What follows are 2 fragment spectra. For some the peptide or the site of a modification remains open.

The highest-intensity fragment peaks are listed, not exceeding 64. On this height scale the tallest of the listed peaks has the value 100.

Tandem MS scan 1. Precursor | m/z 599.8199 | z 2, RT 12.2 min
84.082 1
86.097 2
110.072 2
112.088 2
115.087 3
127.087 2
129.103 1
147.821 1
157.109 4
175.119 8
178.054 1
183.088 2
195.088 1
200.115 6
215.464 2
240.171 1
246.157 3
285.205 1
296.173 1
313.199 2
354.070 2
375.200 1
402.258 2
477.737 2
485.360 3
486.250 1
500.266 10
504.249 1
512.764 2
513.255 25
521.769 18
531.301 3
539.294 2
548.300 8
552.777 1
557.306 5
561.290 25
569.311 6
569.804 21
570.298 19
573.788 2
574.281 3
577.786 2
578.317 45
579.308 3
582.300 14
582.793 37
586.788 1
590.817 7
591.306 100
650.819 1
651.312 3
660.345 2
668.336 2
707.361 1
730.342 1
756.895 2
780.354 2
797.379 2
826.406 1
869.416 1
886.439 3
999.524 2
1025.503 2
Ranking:
  (+43.01)-RLPEEERAR, probable
Assignments:
* 175.12 = y1
* 246.16 = y2
* 402.26 = y3
* 531.30 = y4
* 660.35 = y5
* 886.44 = y7
* 999.52 = y8
* 500.27 = y8^2
* 200.12 = b1
* 313.20 = b2
* 539.29 = b4
* 668.34 = b5
* 797.38 = b6
* 512.76 = b8^2
* 157.11 = y1-H2O
* 869.42 = y7-NH3
* 296.17 = b2-NH3
* 651.31 = b5-NH3
* 780.35 = b6-NH3
* 504.25 = b8-NH3^2
* 285.21 = a2
* 590.82 = p-H2O^2
* 591.31 = p-NH3^2
* 86.10 = immonium L/I
* 112.09 = immonium R-NH3

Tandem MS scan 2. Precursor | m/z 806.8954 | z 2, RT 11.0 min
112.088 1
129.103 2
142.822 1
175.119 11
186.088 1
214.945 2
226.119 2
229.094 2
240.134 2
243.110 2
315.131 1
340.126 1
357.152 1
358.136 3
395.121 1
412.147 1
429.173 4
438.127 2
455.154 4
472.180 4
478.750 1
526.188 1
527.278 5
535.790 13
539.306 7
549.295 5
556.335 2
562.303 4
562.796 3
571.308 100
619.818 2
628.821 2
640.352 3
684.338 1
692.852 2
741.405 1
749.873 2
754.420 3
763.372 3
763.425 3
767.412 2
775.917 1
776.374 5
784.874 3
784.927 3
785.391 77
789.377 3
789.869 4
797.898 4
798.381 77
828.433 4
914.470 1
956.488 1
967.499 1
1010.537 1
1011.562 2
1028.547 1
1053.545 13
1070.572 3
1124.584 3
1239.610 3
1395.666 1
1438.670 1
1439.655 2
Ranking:
  (+43.01)-ANQDAPQSTTPQRR, likely
Assignments:
* 175.12 = y1
* 556.34 = y4
* 1070.57 = y9
* 535.79 = y9^2
* 571.31 = y10^2
* 628.82 = y11^2
* 692.85 = y12^2
* 749.87 = y13^2
* 229.09 = b2
* 357.15 = b3
* 472.18 = b4
* 1438.67 = b13
* 539.31 = y4-NH3
* 640.35 = y5-NH3
* 741.41 = y6-NH3
* 828.43 = y7-NH3
* 956.49 = y8-NH3
* 478.75 = y8-NH3^2
* 1053.55 = y9-NH3
* 527.28 = y9-NH3^2
* 1124.58 = y10-NH3
* 562.30 = y10-H2O^2
* 562.80 = y10-NH3^2
* 1239.61 = y11-NH3
* 619.82 = y11-H2O^2
* 684.34 = y12-NH3^2
* 340.13 = b3-NH3
* 455.15 = b4-NH3
* 526.19 = b5-NH3
* 798.38 = p-NH3^2
* 226.12 = PQ internal
* 243.11 = NQ internal
* 315.13 = QDA internal
* 358.14 = NQD internal
* 429.17 = NQDA internal
* 112.09 = immonium R-NH3

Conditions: The sample analysed here came from Candidatus Nitrospira inopinata. The digestion used trypsin. Measured on Q Exactive HF (HCD).